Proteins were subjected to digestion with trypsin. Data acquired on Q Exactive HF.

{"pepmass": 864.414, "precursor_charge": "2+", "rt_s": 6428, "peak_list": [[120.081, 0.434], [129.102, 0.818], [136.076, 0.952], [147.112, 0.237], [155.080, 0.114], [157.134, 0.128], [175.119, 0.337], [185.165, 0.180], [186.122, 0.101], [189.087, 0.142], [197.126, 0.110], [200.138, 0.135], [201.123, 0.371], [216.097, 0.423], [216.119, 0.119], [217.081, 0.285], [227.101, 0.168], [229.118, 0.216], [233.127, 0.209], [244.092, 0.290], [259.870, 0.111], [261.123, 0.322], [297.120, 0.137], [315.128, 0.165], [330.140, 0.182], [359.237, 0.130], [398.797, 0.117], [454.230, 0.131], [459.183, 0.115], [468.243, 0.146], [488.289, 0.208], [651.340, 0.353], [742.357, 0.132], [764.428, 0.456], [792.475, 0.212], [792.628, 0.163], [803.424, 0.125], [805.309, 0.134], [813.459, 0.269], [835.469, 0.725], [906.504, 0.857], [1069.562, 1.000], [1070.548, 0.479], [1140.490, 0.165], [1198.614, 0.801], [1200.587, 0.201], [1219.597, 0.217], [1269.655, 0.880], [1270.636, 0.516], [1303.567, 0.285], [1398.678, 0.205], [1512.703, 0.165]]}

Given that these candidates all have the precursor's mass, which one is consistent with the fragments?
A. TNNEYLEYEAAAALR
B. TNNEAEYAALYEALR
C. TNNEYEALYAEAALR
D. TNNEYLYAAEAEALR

B, peptide TNNEAEYAALYEALR. b and y ions with a match: 8 for A, 15 for B, 9 for C and 9 for D.

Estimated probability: 0.99
Assigned peaks: imm Y = 136.076 | y1 = 175.119 | b2 = 216.097 | internal NE = 244.092 | internal NEA-H2O = 297.120 | internal NEA = 315.128 | b3 = 330.140 | y3 = 359.237 | b4 = 459.183 | y4 = 488.289 | y5 = 651.340 | y6 = 764.428 | b7-NH3 = 805.309 | y7 = 835.469 | y8 = 906.504 | y9 = 1069.562 | y10 = 1198.614 | y11 = 1269.655 | y12 = 1398.678 | y13 = 1512.703